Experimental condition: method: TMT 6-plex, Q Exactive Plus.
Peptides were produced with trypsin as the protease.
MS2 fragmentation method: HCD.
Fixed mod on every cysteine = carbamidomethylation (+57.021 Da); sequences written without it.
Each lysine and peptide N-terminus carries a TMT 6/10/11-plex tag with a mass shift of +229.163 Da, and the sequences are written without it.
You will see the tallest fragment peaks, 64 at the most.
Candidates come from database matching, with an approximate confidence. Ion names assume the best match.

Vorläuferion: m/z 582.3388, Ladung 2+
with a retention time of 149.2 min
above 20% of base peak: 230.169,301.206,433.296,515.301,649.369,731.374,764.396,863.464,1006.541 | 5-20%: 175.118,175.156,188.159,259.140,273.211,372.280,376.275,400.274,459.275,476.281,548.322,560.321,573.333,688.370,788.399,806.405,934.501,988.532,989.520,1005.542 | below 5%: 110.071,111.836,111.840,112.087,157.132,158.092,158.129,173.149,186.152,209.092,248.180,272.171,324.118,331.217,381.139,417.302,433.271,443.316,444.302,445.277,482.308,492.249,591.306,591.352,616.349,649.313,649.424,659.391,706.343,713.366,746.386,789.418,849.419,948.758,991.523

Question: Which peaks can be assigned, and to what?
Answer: 376.275 (y1 +K) | 433.296 (y2 +G) | 548.322 (y3 +D) | 649.369 (y4 +T) | 764.396 (y5 +D) | 863.464 (y6 +V) | 301.206 (b1 +A) | 400.274 (b2 +V) | 515.301 (b3 +D) | 616.349 (b4 +T) | 731.374 (b5 +D) | 788.399 (b6 +G) | 746.386 (y5-H2O) | 713.366 (b5-H2O) | 273.211 (a1) | 372.280 (a2) | 573.333 (precursor-H2O^2+) | 230.169 (tag ion)

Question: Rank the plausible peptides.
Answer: AVDTDGK
Probability: 99%

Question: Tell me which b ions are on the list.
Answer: b1, b2, b3, b4, b5 and b6.